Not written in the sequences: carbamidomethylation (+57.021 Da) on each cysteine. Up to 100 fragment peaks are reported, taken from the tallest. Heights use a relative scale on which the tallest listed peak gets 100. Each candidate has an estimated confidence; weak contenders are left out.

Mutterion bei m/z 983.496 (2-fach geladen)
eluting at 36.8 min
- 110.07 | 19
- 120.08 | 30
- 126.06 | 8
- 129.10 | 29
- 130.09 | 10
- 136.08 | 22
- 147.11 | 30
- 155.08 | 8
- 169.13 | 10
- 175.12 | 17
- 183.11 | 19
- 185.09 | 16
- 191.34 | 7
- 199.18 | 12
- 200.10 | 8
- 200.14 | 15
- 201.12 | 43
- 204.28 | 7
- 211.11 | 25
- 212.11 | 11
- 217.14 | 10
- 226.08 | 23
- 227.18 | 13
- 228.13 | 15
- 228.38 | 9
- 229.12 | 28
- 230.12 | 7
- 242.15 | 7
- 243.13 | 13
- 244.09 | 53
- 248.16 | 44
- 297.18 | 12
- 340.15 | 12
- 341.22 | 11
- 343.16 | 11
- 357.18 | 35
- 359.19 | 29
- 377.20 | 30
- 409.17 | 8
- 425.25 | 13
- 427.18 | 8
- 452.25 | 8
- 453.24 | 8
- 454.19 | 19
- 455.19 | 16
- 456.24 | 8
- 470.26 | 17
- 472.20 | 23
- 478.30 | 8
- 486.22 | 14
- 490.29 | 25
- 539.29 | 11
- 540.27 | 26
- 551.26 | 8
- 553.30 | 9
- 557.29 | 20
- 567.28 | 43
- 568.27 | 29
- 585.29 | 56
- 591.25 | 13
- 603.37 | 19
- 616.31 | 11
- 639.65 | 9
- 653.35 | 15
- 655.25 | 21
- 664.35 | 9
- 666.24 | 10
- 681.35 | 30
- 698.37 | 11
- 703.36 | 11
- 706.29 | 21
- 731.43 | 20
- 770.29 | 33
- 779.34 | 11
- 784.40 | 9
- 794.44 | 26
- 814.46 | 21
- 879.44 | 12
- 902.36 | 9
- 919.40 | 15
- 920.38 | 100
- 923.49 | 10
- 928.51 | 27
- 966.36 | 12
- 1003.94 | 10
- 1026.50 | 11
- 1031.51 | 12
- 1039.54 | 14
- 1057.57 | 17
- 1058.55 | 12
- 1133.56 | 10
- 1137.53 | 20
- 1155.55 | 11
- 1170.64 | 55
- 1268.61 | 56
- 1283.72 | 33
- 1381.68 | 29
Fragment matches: y1 +K 147.11 | y2 +T 248.16 | y3 +E 377.20 | y4 +L 490.29 | y5 +L 603.37 | y6 +Q 731.43 | y8 +NT[Phospho] 1026.50 | y9 +E 1155.55 | y10 +L 1268.61 | y11 +I 1381.68 | b2 +EV 229.12 | b4 +EN 472.20 | b5 +L 585.29 | b6 +I 698.37 | y1-H2O 129.10 | y1-NH3 130.09 | y3-H2O 359.19 | y7-H3PO4 814.46 | y8-H3PO4 928.51 | y9-H3PO4 1057.57 | y9-H2O 1137.53 | y10-H3PO4 1170.64 | y11-H3PO4 1283.72 | b2-H2O 211.11 | b3-H2O 340.15 | b4-H2O 454.19 | b5-H2O 567.28 | b5-NH3 568.27 | b6-NH3 681.35 | b8-NH3 923.49 | a2 201.12 | a5 557.29 | internal LI-CO 199.18 | internal NL-CO 200.14 | internal EN-H2O 226.08 | internal LI 227.18 | internal NL 228.13 | internal QL 242.15 | internal LE 243.13 | internal EN 244.09 | internal NLI 341.22 | internal VEN 343.16 | internal ENL 357.18 | internal VENL 456.24 | internal ENLI 470.26
Matches:
- EVENLILENT[Phospho]QLLETK (98%)
Chemical formula: C82H141N20O33P; Bond coverage: 12 of 15; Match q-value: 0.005; Protein's organism: Homo sapiens; Residues the ladder does not order: E1-V2, E3-N4, N9-T10

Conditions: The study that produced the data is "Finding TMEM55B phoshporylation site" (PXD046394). Organism of origin: Homo sapiens. Digested with trypsin. Mass spectrometer: Orbitrap Fusion Lumos. Fragmentation method: HCD.